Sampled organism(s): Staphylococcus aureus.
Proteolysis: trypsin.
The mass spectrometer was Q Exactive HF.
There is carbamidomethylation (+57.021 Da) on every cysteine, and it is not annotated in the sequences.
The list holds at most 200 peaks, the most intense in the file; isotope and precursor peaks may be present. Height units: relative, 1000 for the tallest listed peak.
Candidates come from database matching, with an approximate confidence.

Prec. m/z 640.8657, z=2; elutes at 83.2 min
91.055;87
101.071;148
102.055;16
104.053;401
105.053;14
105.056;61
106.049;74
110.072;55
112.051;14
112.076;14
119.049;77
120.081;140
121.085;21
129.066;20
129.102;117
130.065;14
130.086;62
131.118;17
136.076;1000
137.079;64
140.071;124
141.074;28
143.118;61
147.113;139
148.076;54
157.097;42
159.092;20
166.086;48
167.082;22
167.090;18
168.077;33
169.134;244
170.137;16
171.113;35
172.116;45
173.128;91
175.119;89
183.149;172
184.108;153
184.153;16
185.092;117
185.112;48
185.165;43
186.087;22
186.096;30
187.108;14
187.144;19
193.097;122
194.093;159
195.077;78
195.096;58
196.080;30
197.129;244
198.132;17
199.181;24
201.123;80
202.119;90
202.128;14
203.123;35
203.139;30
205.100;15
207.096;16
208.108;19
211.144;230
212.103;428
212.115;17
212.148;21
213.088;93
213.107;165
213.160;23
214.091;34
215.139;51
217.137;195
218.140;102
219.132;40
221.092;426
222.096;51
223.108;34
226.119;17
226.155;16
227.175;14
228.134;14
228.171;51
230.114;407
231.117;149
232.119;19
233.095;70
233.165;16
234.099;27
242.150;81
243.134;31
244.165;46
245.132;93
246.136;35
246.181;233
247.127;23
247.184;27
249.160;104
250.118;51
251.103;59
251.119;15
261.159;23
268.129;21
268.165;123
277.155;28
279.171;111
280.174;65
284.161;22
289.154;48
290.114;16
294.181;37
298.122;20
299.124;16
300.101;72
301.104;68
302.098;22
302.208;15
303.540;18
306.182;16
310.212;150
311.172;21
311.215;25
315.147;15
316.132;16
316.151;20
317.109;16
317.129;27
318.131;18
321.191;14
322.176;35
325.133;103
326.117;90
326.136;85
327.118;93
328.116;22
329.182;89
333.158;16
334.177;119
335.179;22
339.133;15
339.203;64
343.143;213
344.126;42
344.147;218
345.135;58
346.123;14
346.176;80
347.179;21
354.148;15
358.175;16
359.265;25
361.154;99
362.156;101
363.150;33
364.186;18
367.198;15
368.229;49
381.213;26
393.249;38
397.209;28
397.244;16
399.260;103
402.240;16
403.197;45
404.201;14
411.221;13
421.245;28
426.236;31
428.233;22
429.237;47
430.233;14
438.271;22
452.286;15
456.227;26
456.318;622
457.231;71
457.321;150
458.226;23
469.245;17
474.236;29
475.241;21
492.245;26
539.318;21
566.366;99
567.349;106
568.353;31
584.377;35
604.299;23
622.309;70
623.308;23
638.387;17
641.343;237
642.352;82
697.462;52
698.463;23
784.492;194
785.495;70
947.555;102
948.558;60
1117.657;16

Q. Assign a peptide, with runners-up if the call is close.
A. YGLYSIQPIVK
ID confidence: 99%

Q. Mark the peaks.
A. imm Q (101.071), y1-H2O+ (129.102), y1-NH3+ (130.086), imm Y (136.076), imm Y M+1 (137.079), y1+ (147.113), a2+ (193.097), b2+ (221.092), b2+ M+1 (222.096), y2-H2O+ (228.171), y2+ (246.181), y2+ M+1 (247.184), a3+ (306.182), int PIV (310.212), int SIQ-H2O (311.172), int PIV M+1 (311.215), int SIQ (329.182), b3+ (334.177), b3+ M+1 (335.179), int IQP (339.203), int LYS-H2O (346.176), int LYS-H2O M+1 (347.179), y3+ (359.265), int LYS (364.186), int SIQP (426.236), int QPIV (438.271), int IQPI (452.286), y4+ (456.318), y4+ M+1 (457.321), int YSIQ (492.245), y5-NH3+ (567.349), y5-NH3+ M+1 (568.353), y5+ (584.377), y6+ (697.462), y6+ M+1 (698.463), y7+ (784.492), y7+ M+1 (785.495), y8+ (947.555), y8+ M+1 (948.558), y10+ (1117.657)

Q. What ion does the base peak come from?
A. That's imm Y at m/z 136.076, in other words the immonium ion of tyrosine.

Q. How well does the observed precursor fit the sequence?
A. The calculated value is m/z 640.8661, and the resulting error is -0.6 ppm.